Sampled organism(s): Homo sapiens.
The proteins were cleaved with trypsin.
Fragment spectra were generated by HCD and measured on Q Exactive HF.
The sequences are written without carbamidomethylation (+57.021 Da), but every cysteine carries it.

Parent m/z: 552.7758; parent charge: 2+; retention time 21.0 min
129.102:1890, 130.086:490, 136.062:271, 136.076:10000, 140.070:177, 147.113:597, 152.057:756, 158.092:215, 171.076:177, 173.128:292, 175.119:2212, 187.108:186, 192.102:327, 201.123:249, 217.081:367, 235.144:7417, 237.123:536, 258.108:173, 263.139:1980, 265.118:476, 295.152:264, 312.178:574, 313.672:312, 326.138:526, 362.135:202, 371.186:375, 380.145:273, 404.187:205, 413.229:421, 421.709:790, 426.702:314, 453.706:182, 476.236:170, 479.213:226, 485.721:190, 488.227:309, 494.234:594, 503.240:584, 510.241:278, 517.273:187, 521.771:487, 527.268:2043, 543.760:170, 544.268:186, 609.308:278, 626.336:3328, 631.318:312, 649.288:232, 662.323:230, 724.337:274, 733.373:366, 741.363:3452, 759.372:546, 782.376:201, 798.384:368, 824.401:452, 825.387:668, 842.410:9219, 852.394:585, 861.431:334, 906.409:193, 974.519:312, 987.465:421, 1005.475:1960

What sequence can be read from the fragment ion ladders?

The neutral mass calculated from the precursor m/z 552.7758 and charge 2+ is 1103.537 Da.

y series, read from the C-terminus, starting from water plus a proton (19.018):
y1 175.119: +156.101 = R
y2 312.178: +137.059 = H
y3 413.229: +101.051 = T
y4 527.268: +114.039 = N
y5 626.336: +99.068 = V
y6 741.363: +115.027 = D
y7 842.410: +101.047 = T
y8 1005.475: +163.065 = Y
MH+ exceeds the last y ion by 99.07, corresponding to V

b-ion series, N-terminus onward, starting at 1.007 (a proton):
b2 263.139: +262.132 = a mass that would fit V + Y
b4 479.213: +216.074 = a mass that would fit D + T, or E + S

VYTDVNTHR, calculated mass 1103.536 Da, is the peptide that was matched.

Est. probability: 99%
Ion assignments:
136.076	Y immonium
842.410	y7
235.144	a2
741.363	y6
626.336	y5
175.119	y1
527.268	y4
263.139	b2
1005.475	y8
421.709	y7++
825.387	y7-NH3
494.234	y8-H2O++
503.240	y8++
312.178	y2
237.123	internal YT-CO
265.118	internal YT
824.401	y7-H2O
413.229	y3
987.465	y8-H2O
371.186	y6++
217.081	internal TD
313.672	y5++
510.241	y4-NH3
609.308	y5-NH3
724.337	y6-NH3
380.145	internal YTD
295.152	y2-NH3
479.213	b4
158.092	y1-NH3
362.135	internal YTD-H2O